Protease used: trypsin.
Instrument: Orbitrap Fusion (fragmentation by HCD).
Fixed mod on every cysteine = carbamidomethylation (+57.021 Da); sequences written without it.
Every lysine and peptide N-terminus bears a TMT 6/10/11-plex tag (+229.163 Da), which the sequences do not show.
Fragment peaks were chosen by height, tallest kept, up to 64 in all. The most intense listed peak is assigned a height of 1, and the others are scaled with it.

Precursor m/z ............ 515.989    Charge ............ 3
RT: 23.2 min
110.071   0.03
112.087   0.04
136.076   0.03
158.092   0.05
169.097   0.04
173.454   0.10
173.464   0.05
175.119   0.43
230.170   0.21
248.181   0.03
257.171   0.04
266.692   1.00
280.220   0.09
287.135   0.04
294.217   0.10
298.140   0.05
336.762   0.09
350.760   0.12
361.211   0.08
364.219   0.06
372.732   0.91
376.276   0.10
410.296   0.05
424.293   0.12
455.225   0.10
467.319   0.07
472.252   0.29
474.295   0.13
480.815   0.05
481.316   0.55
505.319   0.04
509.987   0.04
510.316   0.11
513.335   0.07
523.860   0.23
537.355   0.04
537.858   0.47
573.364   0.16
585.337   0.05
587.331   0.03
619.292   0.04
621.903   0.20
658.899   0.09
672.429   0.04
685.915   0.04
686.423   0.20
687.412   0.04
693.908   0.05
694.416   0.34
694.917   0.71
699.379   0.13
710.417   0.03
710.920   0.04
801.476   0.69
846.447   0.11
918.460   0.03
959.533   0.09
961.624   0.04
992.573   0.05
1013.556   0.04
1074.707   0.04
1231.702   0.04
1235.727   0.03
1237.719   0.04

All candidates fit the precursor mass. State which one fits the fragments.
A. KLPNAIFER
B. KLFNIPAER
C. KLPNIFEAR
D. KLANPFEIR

B fits best. b and y ions matched: 7 for A, 15 for B, 6 for C and 6 for D.

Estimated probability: 0.99
Explained peaks:
175.119	y1+
472.252	y4+
585.337	y5+
699.379	y6+
846.447	y7+
959.533	y8+
294.217	b1++
350.760	b2++
424.293	b3++
961.624	b4+
481.316	b4++
1074.707	b5+
537.858	b5++
621.903	b7++
686.423	b8++
158.092	y1-NH3+
287.135	y2-NH3+
455.225	y4-NH3+
509.987	parent-H2O+++
510.316	parent-NH3+++
298.140	int PAE
112.087	R-NH3 immonium
230.170	intact tag